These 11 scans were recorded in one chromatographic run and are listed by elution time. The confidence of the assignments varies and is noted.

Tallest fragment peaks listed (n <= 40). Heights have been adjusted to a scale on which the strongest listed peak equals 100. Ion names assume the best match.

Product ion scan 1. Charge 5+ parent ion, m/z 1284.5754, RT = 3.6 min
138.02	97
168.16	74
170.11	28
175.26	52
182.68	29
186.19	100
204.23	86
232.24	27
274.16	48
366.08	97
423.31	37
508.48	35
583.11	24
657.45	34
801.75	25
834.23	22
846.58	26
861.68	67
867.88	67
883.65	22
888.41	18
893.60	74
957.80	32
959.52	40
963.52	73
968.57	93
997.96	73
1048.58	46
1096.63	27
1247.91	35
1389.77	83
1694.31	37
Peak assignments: no ion series assigned
Possible peptides: unassigned

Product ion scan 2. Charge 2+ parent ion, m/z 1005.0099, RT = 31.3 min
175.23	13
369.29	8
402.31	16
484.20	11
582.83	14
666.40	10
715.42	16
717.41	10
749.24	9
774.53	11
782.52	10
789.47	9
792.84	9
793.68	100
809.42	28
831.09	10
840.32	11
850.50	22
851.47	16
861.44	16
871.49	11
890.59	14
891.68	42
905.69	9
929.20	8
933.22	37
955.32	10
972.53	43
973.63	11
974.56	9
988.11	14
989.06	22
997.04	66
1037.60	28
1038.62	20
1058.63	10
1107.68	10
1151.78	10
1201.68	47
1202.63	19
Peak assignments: 175.23: y1; 402.31: y3; 666.40: a6; 715.42: y6; 850.50: y14 2+; 972.53: y8; 973.63: y8 13C; 1037.60: b9; 1038.62: b9 13C; 1201.68: y10; 1202.63: y10 13C
Possible peptides:
- HGDDLRNTKQEIAEINR 95%

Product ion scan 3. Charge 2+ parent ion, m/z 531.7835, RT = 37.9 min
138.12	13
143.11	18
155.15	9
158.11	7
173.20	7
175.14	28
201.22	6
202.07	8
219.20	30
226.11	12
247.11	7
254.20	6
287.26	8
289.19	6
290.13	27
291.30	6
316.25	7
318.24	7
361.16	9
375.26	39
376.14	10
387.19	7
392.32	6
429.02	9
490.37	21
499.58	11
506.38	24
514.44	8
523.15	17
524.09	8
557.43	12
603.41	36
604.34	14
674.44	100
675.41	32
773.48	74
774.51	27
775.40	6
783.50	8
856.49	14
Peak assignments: 143.11: b2; 158.11: y1-NH3; 175.14: y1; 290.13: b3; 361.16: a4; 375.26: y3; 376.14: y3 13C; 387.19: y7 2+; 490.37: y4; 603.41: y5; 604.34: y5 13C; 674.44: y6; 675.41: y6 13C; 773.48: y7; 774.51: y7 13C; 775.40: b8
Possible peptides:
- AAM(ox)VALDSLR 99%

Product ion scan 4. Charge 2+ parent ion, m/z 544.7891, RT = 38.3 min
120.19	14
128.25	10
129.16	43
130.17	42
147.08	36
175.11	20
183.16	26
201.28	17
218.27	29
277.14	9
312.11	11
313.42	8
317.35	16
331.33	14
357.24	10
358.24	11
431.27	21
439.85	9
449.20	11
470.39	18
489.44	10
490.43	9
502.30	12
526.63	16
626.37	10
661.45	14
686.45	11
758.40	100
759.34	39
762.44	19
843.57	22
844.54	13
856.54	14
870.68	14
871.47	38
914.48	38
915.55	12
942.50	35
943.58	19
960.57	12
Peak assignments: 120.19: imm F; 129.16: y1-H2O; 147.08: y1; 183.16: a2; 218.27: y2; 331.33: y3; 358.24: b3; 439.85: y7 2+; 489.44: y8 2+; 626.37: b5-NH3; 758.40: b6; 759.34: b6 13C; 871.47: b7; 942.50: b8; 943.58: b8 13C; 960.57: y8-NH3
Possible peptides:
- (pyro)-QVFERDIAK 90%

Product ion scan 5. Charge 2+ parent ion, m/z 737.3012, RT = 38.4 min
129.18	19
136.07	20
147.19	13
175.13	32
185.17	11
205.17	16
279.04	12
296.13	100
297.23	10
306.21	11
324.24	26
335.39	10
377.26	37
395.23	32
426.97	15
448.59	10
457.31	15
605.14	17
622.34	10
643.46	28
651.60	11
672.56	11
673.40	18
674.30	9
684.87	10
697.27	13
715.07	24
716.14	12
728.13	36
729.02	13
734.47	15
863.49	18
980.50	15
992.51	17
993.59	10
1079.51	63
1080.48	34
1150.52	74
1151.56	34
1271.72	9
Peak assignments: 136.07: imm Y; 175.13: y1; 296.13: a2; 306.21: y2; 324.24: b2; 377.26: y3; 395.23: b3; 728.13: prec-H2O 2+; 734.47: y6; 863.49: y7; 992.51: y8; 993.59: y8 13C; 1079.51: y9; 1080.48: y9 13C; 1150.52: y10; 1151.56: y10 13C
Possible peptides:
- C(cam)YASEEELDAMR 99%

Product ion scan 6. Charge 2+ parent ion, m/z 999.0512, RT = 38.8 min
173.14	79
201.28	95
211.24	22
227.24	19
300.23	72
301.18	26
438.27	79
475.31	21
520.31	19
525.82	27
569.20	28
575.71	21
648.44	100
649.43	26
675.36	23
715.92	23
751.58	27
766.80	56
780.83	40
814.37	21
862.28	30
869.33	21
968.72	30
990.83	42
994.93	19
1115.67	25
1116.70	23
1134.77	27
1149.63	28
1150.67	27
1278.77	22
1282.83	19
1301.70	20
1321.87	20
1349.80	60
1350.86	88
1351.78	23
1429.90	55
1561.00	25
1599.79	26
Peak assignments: 173.14: a2; 201.28: b2; 300.23: b3; 438.27: y3; 648.44: y5; 649.43: y5 13C; 675.36: b12 2+; 780.83: b14 2+; 862.28: b15 2+; 968.72: b9; 1115.67: b10; 1349.80: b12
Possible peptides:
- TVVVAVENRFPHPIYQK 90%

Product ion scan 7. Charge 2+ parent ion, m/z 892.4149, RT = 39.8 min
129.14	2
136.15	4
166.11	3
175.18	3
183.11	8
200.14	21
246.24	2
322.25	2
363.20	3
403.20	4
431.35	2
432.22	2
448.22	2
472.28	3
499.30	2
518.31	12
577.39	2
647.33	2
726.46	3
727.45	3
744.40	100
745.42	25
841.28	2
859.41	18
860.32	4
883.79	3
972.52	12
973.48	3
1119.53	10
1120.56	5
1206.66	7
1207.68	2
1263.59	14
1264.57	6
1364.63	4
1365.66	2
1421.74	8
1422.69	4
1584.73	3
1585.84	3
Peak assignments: no ion series assigned
Possible peptides: unidentified

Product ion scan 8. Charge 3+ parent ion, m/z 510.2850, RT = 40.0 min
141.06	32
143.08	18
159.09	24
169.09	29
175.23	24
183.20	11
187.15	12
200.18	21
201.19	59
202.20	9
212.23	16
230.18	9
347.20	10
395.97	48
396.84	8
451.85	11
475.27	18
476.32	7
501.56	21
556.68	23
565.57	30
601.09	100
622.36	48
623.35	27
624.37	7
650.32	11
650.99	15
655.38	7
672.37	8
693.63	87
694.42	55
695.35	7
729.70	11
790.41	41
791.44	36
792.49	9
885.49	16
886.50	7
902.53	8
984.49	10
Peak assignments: 143.08: b2; 175.23: y1; 212.23: b3-H2O; 230.18: b3; 451.85: y7 2+; 501.56: y8 2+; 565.57: y9 2+; 601.09: y10 2+; 650.32: y11 2+; 655.38: y5-NH3; 672.37: y5; 693.63: y12 2+; 729.70: y13 2+; 885.49: y7-NH3; 886.50: y7-NH3 13C; 902.53: y7
Possible peptides:
- AASVAQVTEVLRER 99%

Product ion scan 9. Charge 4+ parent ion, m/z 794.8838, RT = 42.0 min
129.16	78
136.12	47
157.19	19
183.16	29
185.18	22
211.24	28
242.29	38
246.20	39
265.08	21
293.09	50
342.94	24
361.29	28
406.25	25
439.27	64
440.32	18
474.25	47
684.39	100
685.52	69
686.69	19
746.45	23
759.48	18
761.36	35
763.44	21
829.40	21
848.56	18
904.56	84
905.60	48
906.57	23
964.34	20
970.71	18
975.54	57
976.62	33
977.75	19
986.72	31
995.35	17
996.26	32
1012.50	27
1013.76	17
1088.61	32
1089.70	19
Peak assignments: 129.16: y1-H2O; 136.12: imm Y; 246.20: y2; 265.08: a2; 293.09: b2; 342.94: y6 2+; 361.29: y3; 406.25: b3; 474.25: y4; 684.39: y6; 829.40: b7-H2O; 904.56: y8; 905.60: y8 13C; 975.54: y9; 976.62: y9 13C; 995.35: b17 2+; 1088.61: y10; 1089.70: y10 13C
Possible peptides:
- EYIKPSEM(ox)GM(ox)KETC(cam)ESGVIAGYPLIDVK 90%

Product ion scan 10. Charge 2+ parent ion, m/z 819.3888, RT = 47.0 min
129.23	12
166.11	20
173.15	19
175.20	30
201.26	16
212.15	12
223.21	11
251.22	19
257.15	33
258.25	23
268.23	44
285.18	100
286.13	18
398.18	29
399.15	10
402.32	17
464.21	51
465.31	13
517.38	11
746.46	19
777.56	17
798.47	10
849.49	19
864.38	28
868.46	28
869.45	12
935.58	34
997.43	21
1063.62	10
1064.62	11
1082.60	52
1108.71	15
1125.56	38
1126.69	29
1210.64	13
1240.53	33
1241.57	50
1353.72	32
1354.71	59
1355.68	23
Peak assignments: 175.20: y1; 257.15: a2; 285.18: b2; 398.18: b3; 399.15: b3 13C; 464.21: y4; 465.31: y4 13C; 868.46: y8; 869.45: y8 13C; 997.43: y9; 1125.56: y10; 1126.69: y10 13C; 1240.53: y11; 1353.72: y12
Possible peptides:
- FHLDQEAFADAFAR 99%

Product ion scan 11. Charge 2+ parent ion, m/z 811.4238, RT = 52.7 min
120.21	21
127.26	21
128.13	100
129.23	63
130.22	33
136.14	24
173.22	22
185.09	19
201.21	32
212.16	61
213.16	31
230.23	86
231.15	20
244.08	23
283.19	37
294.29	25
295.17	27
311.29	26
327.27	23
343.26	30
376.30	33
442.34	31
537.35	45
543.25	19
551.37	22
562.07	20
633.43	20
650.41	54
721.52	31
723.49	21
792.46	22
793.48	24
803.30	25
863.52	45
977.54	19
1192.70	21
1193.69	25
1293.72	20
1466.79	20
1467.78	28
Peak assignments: 120.21: imm F; 212.16: b3-H2O; 230.23: b3; 294.29: y2; 311.29: b4-H2O; 537.35: y4; 633.43: y5-NH3; 650.41: y5; 721.52: y6; 792.46: y7; 803.30: prec-NH3 2+; 863.52: y8; 1192.70: y11; 1293.72: y12
Possible peptides:
- AGTVTTDLAAAINEFK 99%

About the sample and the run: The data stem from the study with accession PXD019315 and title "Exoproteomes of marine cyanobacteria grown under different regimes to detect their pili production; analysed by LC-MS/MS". Species: Synechococcus sp. The study asks whether a type IV pilus helps marine picocyanobacteria stay suspended in the water column. Exoproteomes and cellular proteomes of wild-type Synechococcus sp. WH7803 were compared with a pili deletion mutant grown in ASW medium under optimal conditions. Sample conditions: strain: WH7803; genotype: wild type; medium: ASW medium. Proteins were subjected to digestion with trypsin. Acquisition: HCD on Orbitrap Fusion. Expect fragment mass errors of up to 0.5 m/z.